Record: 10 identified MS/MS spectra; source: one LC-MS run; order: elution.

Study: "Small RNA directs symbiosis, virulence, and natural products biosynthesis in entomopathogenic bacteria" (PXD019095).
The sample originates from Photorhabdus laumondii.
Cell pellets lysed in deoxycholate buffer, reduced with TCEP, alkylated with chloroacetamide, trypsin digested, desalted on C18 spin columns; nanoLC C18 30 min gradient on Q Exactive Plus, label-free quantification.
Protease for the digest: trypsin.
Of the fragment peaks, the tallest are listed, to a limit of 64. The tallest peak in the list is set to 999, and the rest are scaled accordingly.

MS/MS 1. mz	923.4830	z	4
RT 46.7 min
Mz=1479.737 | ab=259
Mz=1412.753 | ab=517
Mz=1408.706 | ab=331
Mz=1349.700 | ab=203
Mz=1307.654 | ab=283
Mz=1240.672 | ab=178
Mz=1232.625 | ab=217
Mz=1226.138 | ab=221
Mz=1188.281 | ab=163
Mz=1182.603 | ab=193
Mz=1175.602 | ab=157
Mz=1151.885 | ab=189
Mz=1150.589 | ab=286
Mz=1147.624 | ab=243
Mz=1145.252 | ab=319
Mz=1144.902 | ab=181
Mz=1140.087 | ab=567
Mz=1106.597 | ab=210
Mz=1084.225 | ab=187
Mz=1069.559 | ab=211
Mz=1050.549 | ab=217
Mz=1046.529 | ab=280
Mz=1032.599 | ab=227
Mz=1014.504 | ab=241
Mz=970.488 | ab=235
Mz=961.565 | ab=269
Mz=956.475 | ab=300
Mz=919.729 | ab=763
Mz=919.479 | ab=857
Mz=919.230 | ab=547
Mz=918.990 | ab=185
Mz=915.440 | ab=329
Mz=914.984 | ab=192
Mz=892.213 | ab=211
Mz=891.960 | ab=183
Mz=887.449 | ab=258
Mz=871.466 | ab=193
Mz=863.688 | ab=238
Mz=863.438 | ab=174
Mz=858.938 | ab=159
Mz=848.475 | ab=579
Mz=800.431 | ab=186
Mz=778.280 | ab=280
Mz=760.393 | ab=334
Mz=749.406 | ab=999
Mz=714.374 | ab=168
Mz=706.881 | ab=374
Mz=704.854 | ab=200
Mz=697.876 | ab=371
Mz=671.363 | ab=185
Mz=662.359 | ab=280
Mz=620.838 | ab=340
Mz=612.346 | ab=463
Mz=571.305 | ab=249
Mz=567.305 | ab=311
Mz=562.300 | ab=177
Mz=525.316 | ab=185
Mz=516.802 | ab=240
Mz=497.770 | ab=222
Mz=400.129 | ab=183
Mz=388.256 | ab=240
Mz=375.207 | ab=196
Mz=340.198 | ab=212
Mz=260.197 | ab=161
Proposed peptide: KLAELTNHSFVTAPNKFEALATC[Carbamidomethyl]DALVHSHGALK
Chance of being right: 0.99
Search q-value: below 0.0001
Fragment matches: {"260.197": "y2", "388.256": "y4", "525.316": "y5", "612.346": "y6", "749.406": "y7", "375.207": "y7++", "848.475": "y8", "961.565": "y9", "1032.599": "y10", "516.802": "y10++", "1147.624": "y11", "1307.654": "y12", "1408.706": "y13", "704.854": "y13++", "1479.737": "y14", "970.488": "y18++", "1140.087": "y21++", "760.393": "y21+++", "1175.602": "y22++", "1226.138": "y23++", "1150.589": "y32+++", "1188.281": "y33+++", "497.770": "b9++", "571.305": "b10++", "1240.672": "b11", "620.838": "b11++", "671.363": "b12++", "1412.753": "b13", "706.881": "b13++", "1106.597": "b20++", "562.300": "b10-H2O++", "662.359": "b12-H2O++", "697.876": "b13-H2O++", "919.230": "p-NH3++++", "340.198": "internal PNK", "919.479": "p-NH3++++ isotope", "919.729": "p-NH3++++ 2nd isotope"}

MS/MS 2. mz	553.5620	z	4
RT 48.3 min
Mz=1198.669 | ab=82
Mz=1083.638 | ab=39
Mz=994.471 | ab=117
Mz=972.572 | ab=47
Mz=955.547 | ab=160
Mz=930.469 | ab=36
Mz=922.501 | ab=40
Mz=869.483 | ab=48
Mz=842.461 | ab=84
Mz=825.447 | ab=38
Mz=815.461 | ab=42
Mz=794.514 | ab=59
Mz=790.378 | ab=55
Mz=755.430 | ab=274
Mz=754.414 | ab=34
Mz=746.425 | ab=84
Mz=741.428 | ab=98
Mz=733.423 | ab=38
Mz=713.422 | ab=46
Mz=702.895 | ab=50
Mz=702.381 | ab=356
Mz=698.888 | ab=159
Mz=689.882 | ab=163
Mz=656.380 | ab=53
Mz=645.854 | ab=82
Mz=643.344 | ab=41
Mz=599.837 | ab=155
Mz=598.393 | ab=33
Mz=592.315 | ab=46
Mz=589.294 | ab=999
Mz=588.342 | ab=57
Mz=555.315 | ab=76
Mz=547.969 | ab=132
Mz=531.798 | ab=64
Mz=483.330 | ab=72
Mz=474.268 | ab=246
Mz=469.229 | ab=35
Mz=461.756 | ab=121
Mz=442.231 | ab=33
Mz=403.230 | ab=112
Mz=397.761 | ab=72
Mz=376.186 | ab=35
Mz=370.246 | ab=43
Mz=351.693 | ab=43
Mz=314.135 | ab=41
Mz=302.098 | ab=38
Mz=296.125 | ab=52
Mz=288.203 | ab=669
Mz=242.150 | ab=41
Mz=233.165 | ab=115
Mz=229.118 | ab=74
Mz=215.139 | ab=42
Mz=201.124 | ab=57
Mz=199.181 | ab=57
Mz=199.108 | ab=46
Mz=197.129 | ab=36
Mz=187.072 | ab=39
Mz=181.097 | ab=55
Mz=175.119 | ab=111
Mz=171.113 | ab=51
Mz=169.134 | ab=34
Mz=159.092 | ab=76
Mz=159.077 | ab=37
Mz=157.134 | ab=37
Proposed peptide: KLQITEEIKDPTLIDADLR
Chance of being right: 0.99
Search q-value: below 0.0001
Fragment matches: {"175.119": "y1", "288.203": "y2", "403.230": "y3", "474.268": "y4", "589.294": "y5", "702.381": "y6", "351.693": "y6++", "815.461": "y7", "370.246": "b3", "483.330": "b4", "713.422": "b6", "842.461": "b7", "955.547": "b8", "1083.638": "b9", "1198.669": "b10", "599.837": "b10++", "698.888": "b12++", "755.430": "b13++", "869.483": "b15++", "233.165": "b4-H2O++", "689.882": "b12-H2O++", "746.425": "b13-H2O++", "159.077": "internal DA-CO", "171.113": "internal PT-CO", "181.097": "internal PT-H2O", "187.072": "internal DA", "197.129": "internal IT-H2O", "199.108": "internal PT", "201.124": "internal ID-CO", "215.139": "internal IT", "229.118": "internal ID", "242.150": "internal LQ", "296.125": "internal DPT-H2O", "302.098": "internal DAD", "314.135": "internal DPT", "442.231": "internal KDPT"}

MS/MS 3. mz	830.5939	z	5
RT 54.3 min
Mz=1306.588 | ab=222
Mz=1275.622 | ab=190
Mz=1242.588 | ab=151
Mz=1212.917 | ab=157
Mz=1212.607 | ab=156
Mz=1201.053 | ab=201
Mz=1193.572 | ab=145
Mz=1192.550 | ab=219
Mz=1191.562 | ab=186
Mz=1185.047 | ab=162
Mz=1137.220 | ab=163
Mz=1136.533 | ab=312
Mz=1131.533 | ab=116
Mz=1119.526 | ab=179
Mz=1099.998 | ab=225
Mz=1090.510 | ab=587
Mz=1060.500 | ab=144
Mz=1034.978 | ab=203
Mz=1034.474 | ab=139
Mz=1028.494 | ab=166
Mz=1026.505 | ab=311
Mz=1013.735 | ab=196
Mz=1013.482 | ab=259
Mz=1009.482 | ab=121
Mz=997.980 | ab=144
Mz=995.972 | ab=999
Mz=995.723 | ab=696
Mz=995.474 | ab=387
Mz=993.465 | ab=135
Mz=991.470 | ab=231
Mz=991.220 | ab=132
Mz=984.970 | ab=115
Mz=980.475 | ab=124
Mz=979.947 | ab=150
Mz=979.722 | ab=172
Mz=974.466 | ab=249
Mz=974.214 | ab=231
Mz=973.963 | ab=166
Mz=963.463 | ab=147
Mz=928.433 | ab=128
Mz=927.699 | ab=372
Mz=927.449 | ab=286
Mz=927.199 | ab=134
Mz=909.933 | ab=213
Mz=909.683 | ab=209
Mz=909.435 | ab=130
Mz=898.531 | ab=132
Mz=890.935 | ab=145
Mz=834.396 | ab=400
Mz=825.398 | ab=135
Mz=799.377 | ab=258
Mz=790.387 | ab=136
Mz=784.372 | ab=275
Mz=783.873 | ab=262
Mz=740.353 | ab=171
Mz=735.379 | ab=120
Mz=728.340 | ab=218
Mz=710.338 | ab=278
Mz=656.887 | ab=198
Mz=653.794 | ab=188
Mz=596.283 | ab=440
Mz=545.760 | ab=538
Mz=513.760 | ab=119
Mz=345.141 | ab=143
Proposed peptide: VASGEAGGITQHIGAYHVETDSGMITFLDTPGHAAFTSM[Oxidation]R
Chance of being right: 0.90
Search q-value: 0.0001
Fragment matches: {"728.340": "y6", "799.377": "y7", "993.465": "y9", "1090.510": "y10", "545.760": "y10++", "1191.562": "y11", "596.283": "y11++", "1306.588": "y12", "653.794": "y12++", "710.338": "y13++", "783.873": "y14++", "834.396": "y15++", "890.935": "y16++", "984.970": "y18++", "1028.494": "y19++", "1136.533": "y21++", "1201.053": "y22++", "825.398": "b17++", "1119.526": "b23++", "1185.047": "b24++", "735.379": "y7-CH4SO", "1026.505": "y10-CH4SO", "513.760": "y10-CH4SO++", "1242.588": "y12-CH4SO", "345.141": "internal ASGE", "784.372": "y14++ isotope", "1192.550": "y11 isotope", "1193.572": "y11 2nd isotope"}

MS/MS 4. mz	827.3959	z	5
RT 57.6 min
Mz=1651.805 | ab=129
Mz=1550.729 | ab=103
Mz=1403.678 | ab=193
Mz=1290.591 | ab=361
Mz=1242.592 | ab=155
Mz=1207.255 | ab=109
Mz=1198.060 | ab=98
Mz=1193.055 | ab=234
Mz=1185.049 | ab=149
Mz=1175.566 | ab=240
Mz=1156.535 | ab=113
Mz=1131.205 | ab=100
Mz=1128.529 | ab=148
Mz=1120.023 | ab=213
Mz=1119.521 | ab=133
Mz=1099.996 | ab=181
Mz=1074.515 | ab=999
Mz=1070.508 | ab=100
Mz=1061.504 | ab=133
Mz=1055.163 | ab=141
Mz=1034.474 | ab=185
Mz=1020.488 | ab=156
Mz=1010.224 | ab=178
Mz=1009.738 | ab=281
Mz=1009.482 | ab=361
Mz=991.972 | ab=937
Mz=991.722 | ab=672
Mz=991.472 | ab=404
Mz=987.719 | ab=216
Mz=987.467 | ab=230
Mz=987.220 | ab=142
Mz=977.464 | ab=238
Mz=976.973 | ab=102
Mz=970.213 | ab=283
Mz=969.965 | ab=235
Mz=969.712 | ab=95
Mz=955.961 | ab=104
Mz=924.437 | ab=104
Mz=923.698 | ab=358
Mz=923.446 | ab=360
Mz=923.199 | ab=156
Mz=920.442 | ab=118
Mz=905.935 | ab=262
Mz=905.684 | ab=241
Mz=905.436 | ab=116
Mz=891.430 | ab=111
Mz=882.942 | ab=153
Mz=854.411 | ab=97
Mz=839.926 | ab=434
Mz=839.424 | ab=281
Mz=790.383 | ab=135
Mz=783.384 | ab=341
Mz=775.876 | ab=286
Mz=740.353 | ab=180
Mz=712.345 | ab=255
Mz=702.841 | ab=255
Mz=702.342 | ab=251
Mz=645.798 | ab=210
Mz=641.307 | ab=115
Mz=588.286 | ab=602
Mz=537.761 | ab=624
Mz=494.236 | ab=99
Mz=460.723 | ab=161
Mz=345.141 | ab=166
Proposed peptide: VASGEAGGITQHIGAYHVETDSGMITFLDTPGHAAFTSMR
Chance of being right: 0.99
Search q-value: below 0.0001
Fragment matches: {"494.236": "y4", "641.307": "y5", "712.345": "y6", "783.384": "y7", "920.442": "y8", "460.723": "y8++", "977.464": "y9", "1074.515": "y10", "537.761": "y10++", "1175.566": "y11", "588.286": "y11++", "1290.591": "y12", "645.798": "y12++", "1403.678": "y13", "702.342": "y13++", "775.876": "y14++", "1651.805": "y15", "882.942": "y16++", "976.973": "y18++", "1020.488": "y19++", "1128.529": "y21++", "1193.055": "y22++", "1242.592": "y23++", "1131.205": "y31+++", "1119.521": "b23++", "1185.049": "b24++", "1120.023": "y21-NH3++", "345.141": "internal ASGE", "702.841": "y13++ isotope"}

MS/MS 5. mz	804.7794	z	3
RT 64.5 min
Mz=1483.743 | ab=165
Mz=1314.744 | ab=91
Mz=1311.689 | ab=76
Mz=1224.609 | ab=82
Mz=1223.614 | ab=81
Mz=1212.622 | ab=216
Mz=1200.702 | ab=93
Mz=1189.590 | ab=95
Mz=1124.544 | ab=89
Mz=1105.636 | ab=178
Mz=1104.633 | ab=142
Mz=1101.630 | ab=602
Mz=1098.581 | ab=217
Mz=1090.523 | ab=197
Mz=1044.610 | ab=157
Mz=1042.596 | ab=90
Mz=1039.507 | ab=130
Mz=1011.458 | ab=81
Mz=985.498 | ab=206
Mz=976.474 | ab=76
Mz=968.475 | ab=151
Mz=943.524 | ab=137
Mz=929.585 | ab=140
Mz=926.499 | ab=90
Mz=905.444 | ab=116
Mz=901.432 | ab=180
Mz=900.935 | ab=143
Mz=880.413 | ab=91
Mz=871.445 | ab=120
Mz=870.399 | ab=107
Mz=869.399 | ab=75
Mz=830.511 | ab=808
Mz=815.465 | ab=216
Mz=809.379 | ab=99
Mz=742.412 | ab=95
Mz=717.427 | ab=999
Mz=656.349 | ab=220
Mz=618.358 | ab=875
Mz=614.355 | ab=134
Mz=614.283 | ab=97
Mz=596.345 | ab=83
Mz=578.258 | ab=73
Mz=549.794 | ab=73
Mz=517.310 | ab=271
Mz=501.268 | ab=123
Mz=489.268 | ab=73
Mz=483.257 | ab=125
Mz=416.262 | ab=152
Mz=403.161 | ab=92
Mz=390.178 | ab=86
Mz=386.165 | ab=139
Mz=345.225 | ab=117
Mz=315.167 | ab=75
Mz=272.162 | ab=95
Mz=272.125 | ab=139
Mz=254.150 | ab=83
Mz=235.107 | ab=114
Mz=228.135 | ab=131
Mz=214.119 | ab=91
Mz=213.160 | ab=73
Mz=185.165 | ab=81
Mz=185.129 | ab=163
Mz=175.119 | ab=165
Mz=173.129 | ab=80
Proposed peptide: IGTTGAIQENINVGDVLVTTAAVR
Chance of being right: 0.99
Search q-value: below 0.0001
Fragment matches: {"175.119": "y1", "345.225": "y3", "416.262": "y4", "517.310": "y5", "618.358": "y6", "717.427": "y7", "830.511": "y8", "929.585": "y9", "1044.610": "y10", "1101.630": "y11", "1200.702": "y12", "1314.744": "y13", "272.162": "b3", "501.268": "b6", "614.355": "b7", "742.412": "b8", "871.445": "b9", "985.498": "b10", "1098.581": "b11", "1212.622": "b12", "1311.689": "b13", "1483.743": "b15", "254.150": "b3-H2O", "483.257": "b6-H2O", "596.345": "b7-H2O", "968.475": "b10-NH3", "185.129": "internal AI", "185.165": "internal VL-CO", "213.160": "internal VL", "214.119": "internal NV", "228.135": "internal NI", "272.125": "internal VGD", "386.165": "internal NVGD"}

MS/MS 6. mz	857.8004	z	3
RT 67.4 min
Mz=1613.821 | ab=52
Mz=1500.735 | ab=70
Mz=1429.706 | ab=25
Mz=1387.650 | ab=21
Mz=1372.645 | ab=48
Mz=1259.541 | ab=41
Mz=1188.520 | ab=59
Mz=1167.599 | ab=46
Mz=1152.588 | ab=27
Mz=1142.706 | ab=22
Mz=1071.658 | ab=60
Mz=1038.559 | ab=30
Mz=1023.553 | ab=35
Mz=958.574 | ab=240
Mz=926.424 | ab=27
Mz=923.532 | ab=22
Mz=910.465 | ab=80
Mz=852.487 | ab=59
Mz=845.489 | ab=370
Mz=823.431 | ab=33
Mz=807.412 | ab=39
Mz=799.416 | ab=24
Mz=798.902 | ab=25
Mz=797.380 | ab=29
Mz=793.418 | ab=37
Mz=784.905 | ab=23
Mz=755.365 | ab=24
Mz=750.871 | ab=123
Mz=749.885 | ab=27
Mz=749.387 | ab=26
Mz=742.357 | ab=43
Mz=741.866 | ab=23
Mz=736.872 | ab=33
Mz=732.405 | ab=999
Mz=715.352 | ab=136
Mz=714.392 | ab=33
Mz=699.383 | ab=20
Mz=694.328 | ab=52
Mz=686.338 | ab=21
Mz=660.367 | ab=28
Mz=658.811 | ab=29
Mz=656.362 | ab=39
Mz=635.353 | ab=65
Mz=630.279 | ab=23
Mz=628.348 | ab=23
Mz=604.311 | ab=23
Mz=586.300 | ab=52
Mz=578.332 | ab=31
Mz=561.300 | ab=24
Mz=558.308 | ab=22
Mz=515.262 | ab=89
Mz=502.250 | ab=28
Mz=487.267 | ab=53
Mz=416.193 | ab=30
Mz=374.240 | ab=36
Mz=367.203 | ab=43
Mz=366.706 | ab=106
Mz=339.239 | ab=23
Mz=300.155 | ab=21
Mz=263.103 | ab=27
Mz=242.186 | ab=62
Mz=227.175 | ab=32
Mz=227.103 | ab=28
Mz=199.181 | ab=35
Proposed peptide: IKPLSQANADEFDALIIPGGFGVAK
Chance of being right: 0.99
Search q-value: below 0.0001
Fragment matches: {"374.240": "y4", "578.332": "y6", "635.353": "y7", "732.405": "y8", "366.706": "y8++", "845.489": "y9", "958.574": "y10", "1071.658": "y11", "242.186": "b2", "339.239": "b3", "852.487": "b8", "923.532": "b9", "1038.559": "b10", "1167.599": "b11", "1429.706": "b13", "715.352": "b13++", "1500.735": "b14", "750.871": "b14++", "1613.821": "b15", "807.412": "b15++", "561.300": "y6-NH3", "741.866": "b14-H2O++", "742.357": "b14-NH3++", "798.902": "b15-NH3++", "199.181": "internal LI-CO", "227.175": "internal LI", "263.103": "internal FD", "300.155": "internal DAL", "416.193": "internal PGGFG", "515.262": "internal PGGFGV", "367.203": "y8++ isotope", "799.416": "b15-NH3++ isotope"}
Probably mixed in: ADVEKLPVPDPEMELSYVTDAVR (3+), giving b6 656.362, y6 660.367, y7 823.431, y8 910.465, y9 1023.553, y10 1152.588

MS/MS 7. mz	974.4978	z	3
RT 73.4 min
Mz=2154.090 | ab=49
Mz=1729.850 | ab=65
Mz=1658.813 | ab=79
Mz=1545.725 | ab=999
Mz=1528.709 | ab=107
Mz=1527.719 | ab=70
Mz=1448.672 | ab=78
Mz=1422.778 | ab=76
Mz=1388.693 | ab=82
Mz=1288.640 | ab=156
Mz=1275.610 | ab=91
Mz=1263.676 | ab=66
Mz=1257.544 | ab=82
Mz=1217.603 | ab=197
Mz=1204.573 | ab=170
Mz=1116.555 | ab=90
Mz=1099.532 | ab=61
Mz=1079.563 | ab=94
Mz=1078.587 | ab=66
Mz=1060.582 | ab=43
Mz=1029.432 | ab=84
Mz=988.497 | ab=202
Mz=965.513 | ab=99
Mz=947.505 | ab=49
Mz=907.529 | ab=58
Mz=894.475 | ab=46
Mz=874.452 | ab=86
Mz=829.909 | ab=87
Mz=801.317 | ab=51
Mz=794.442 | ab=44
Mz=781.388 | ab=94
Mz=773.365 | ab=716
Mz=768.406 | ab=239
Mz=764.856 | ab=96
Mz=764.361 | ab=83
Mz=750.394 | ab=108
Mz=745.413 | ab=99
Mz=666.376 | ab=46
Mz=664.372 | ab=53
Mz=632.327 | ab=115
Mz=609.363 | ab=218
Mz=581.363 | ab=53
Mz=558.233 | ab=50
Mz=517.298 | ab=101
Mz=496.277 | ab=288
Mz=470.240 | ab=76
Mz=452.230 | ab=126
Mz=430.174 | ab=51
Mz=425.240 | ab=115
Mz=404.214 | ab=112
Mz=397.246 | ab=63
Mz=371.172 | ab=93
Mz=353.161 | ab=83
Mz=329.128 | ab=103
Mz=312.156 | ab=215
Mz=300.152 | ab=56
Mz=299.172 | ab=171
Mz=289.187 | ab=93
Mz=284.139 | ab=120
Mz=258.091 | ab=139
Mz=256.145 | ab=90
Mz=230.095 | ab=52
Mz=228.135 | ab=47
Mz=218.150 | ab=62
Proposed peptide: GLQPWSVPVDIALPC[Carbamidomethyl]ATQNELDLDAAK
Chance of being right: 0.99
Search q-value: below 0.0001
Fragment matches: {"218.150": "y2", "289.187": "y3", "404.214": "y4", "517.298": "y5", "632.327": "y6", "745.413": "y7", "874.452": "y8", "988.497": "y9", "1116.555": "y10", "1217.603": "y11", "1288.640": "y12", "1448.672": "y13", "1545.725": "y14", "773.365": "y14++", "1658.813": "y15", "829.909": "y15++", "1729.850": "y16", "2154.090": "y20", "299.172": "b3", "768.406": "b7", "1079.563": "b10", "1263.676": "b12", "1099.532": "y10-NH3", "1527.719": "y14-H2O", "1528.709": "y14-NH3", "764.361": "y14-H2O++", "764.856": "y14-NH3++", "750.394": "b7-H2O", "947.505": "b9-NH3", "230.095": "internal PC[Carbamidomethyl]-CO", "256.145": "internal PW-CO", "258.091": "internal PC[Carbamidomethyl]", "284.139": "internal PW", "300.152": "internal DIA", "312.156": "internal PVD", "329.128": "internal PC[Carbamidomethyl]A", "353.161": "internal PWS-H2O", "371.172": "internal PWS", "425.240": "internal PVDI", "430.174": "internal PC[Carbamidomethyl]AT", "470.240": "internal PWSV", "496.277": "internal PVDIA", "558.233": "internal PC[Carbamidomethyl]ATQ", "609.363": "internal PVDIAL"}

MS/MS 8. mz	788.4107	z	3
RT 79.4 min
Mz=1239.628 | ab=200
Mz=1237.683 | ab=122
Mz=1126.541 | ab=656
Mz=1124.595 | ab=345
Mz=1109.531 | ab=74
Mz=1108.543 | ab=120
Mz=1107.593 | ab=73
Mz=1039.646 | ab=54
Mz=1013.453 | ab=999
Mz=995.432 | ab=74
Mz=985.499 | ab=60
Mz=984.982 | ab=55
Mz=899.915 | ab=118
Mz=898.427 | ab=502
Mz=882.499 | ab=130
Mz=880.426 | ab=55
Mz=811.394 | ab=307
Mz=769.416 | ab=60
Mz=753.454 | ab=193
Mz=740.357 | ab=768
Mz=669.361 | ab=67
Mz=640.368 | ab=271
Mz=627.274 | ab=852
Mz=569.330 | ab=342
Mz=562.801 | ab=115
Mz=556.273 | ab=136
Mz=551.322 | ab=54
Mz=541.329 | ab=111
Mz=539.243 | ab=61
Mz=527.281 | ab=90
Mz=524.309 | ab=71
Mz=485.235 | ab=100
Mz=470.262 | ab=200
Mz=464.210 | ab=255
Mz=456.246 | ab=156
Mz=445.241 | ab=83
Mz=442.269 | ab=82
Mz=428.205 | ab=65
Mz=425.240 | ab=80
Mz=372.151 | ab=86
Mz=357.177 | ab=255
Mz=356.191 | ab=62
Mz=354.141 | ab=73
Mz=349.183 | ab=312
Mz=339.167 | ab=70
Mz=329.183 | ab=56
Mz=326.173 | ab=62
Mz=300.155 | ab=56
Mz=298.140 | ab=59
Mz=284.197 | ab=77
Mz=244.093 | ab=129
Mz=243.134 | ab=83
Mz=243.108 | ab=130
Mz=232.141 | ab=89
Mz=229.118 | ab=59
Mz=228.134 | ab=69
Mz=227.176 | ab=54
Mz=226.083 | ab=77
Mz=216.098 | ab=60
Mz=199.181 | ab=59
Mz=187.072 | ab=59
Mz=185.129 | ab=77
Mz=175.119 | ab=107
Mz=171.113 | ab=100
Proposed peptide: LGGELVALENQLLDSAIYDSSR
Chance of being right: 0.99
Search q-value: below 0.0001
Fragment matches: {"175.119": "y1", "349.183": "y3", "464.210": "y4", "627.274": "y5", "740.357": "y6", "811.394": "y7", "898.427": "y8", "1013.453": "y9", "1126.541": "y10", "1239.628": "y11", "171.113": "b2", "228.134": "b3", "357.177": "b4", "470.262": "b5", "569.330": "b6", "640.368": "b7", "753.454": "b8", "882.499": "b9", "1124.595": "b11", "1237.683": "b12", "339.167": "b4-H2O", "551.322": "b6-H2O", "329.183": "a4", "442.269": "a5", "541.329": "a6", "185.129": "internal AL", "187.072": "internal GE", "199.181": "internal LL-CO", "216.098": "internal EN-CO", "226.083": "internal EN-H2O", "227.176": "internal LL", "229.118": "internal LD", "243.108": "internal NQ", "243.134": "internal EL", "244.093": "internal EN", "284.197": "internal LVA", "300.155": "internal GEL", "354.141": "internal ENQ-H2O", "356.191": "internal NQL", "372.151": "internal ENQ", "485.235": "internal LENQ"}

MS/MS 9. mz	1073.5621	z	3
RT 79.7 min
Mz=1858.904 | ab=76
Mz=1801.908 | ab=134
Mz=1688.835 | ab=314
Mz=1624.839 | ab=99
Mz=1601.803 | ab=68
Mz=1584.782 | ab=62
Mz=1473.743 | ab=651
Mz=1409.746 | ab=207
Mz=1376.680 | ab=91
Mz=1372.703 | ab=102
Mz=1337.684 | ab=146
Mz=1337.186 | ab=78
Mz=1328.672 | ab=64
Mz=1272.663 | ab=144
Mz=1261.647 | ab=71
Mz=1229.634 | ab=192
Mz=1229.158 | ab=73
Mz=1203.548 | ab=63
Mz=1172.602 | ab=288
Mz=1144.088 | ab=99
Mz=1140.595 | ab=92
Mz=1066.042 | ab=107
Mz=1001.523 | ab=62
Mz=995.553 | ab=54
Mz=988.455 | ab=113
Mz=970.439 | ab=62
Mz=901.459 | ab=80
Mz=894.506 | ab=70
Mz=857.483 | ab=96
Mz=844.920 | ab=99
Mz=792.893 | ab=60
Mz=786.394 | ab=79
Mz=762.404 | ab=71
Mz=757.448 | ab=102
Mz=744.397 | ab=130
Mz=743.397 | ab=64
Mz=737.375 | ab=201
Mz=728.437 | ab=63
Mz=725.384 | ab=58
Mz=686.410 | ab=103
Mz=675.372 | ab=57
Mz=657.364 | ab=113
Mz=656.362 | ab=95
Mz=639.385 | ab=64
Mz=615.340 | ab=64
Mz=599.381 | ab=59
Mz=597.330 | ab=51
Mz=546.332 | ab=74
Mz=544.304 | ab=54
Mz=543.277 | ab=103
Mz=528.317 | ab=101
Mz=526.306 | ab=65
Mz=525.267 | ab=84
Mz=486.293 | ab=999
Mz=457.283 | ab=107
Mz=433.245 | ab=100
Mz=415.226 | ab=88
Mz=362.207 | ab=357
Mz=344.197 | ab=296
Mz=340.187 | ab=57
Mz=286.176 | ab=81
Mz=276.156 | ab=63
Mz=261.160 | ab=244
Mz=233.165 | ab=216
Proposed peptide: LFTLAESLGGVESLISQPFSM[Oxidation]THASIPLEK
Chance of being right: 0.99
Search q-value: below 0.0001
Fragment matches: {"276.156": "y2", "486.293": "y4", "599.381": "y5", "686.410": "y6", "757.448": "y7", "894.506": "y8", "995.553": "y9", "1376.680": "y12", "1473.743": "y13", "737.375": "y13++", "1601.803": "y14", "1688.835": "y15", "844.920": "y15++", "1801.908": "y16", "901.459": "y16++", "1001.523": "y18++", "1066.042": "y19++", "1144.088": "y21++", "1172.602": "y22++", "1272.663": "y24++", "1337.186": "y25++", "1372.703": "y26++", "261.160": "b2", "362.207": "b3", "546.332": "b5", "675.372": "b6", "762.404": "b7", "1409.746": "y13-CH4SO", "1584.782": "y14-NH3", "792.893": "y14-NH3++", "1624.839": "y15-CH4SO", "1140.595": "y22-CH4SO++", "1328.672": "y25-NH3++", "344.197": "b3-H2O", "457.283": "b4-H2O", "528.317": "b5-H2O", "657.364": "b6-H2O", "744.397": "b7-H2O", "857.483": "b8-H2O", "233.165": "a2", "286.176": "internal TLA", "340.187": "internal PLE", "415.226": "internal TLAE", "433.245": "internal FTLA", "1337.684": "y25++ isotope"}

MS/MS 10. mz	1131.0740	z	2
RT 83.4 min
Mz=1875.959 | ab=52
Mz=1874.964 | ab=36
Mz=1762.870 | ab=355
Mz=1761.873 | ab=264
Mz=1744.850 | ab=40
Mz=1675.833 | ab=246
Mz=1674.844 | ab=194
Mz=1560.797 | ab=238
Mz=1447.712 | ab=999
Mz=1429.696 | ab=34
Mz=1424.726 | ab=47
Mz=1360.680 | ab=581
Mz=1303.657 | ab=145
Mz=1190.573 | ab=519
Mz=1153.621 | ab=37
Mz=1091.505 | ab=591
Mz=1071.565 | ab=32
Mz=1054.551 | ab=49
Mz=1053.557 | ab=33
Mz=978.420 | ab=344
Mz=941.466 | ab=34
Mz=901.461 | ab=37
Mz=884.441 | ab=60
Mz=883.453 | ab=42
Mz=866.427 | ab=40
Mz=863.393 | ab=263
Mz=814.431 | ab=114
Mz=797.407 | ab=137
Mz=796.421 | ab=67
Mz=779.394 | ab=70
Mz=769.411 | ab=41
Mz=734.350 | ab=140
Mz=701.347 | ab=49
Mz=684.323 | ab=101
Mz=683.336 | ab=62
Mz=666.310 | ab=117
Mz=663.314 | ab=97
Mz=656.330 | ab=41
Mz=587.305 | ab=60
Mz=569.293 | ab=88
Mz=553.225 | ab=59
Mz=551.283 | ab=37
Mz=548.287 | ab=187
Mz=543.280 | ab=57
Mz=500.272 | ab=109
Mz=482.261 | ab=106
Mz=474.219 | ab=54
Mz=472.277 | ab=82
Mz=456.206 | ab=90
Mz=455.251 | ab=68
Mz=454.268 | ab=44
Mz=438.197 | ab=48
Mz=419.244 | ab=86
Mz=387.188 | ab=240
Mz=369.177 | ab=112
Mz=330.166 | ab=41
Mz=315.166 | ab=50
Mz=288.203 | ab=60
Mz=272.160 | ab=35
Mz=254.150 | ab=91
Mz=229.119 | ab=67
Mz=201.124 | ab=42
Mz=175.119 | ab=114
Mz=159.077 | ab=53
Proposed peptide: GTLDLSNLSGLVLDEADEMLR
Chance of being right: 0.99
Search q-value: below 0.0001
Fragment matches: {"175.119": "y1", "288.203": "y2", "419.244": "y3", "548.287": "y4", "663.314": "y5", "734.350": "y6", "863.393": "y7", "978.420": "y8", "1091.505": "y9", "1190.573": "y10", "1303.657": "y11", "1360.680": "y12", "1447.712": "y13", "1560.797": "y14", "1674.844": "y15", "1761.873": "y16", "1874.964": "y17", "159.077": "b2", "272.160": "b3", "387.188": "b4", "500.272": "b5", "587.305": "b6", "701.347": "b7", "814.431": "b8", "901.461": "b9", "1071.565": "b11", "1429.696": "y13-H2O", "1744.850": "y16-NH3", "254.150": "b3-H2O", "369.177": "b4-H2O", "482.261": "b5-H2O", "569.293": "b6-H2O", "683.336": "b7-H2O", "684.323": "b7-NH3", "796.421": "b8-H2O", "797.407": "b8-NH3", "883.453": "b9-H2O", "884.441": "b9-NH3", "941.466": "b10-NH3", "1053.557": "b11-H2O", "1054.551": "b11-NH3", "1153.621": "b12-NH3", "472.277": "a5", "201.124": "internal LS", "229.119": "internal LD", "315.166": "internal LSN", "330.166": "internal TLD", "1675.833": "y15 isotope", "1762.870": "y16 isotope", "1875.959": "y17 isotope"}